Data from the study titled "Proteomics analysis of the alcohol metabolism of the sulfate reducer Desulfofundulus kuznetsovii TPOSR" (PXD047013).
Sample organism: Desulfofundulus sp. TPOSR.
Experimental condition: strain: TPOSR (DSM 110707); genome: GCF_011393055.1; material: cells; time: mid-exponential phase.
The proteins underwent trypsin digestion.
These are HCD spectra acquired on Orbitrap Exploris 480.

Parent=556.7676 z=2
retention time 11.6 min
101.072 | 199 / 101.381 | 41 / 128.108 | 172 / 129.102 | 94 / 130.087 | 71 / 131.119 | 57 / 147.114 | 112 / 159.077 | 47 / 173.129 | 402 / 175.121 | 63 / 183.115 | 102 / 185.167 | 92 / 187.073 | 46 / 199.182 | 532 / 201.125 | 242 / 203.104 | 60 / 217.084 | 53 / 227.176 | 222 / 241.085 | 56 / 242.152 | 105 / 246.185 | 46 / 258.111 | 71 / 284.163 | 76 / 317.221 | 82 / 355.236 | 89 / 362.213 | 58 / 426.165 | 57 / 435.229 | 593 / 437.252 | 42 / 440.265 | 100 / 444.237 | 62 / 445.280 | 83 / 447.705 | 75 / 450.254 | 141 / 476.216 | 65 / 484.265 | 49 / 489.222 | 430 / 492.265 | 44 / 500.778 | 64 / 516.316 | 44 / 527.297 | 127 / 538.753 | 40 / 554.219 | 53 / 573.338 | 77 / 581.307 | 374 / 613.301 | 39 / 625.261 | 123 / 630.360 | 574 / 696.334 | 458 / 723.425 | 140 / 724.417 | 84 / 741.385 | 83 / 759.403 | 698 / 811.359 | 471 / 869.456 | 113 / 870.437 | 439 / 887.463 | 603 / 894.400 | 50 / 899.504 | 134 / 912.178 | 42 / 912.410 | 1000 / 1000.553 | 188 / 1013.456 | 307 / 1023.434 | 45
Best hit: VTTDDGSYVR [0.99]
Modifications: none
Elemental formula: C46H73N13O19
Precursor error: +5.5 ppm
Cleavages seen: 7 of 9
Measured neutral mass: 1111.521 Da
Stretches of unproven order: G6-S7, Y8-V9
Peak identities:
y1+: 175.121
y3+: 437.252
y5+: 581.307
y6+: 696.334
y7+: 811.359
y8+: 912.410
y9+: 1013.456
b2+: 201.125
y8-H2O+: 894.400
y8-H2O++: 447.705
b2-H2O+: 183.115
b3-H2O+: 284.163
a2+: 173.129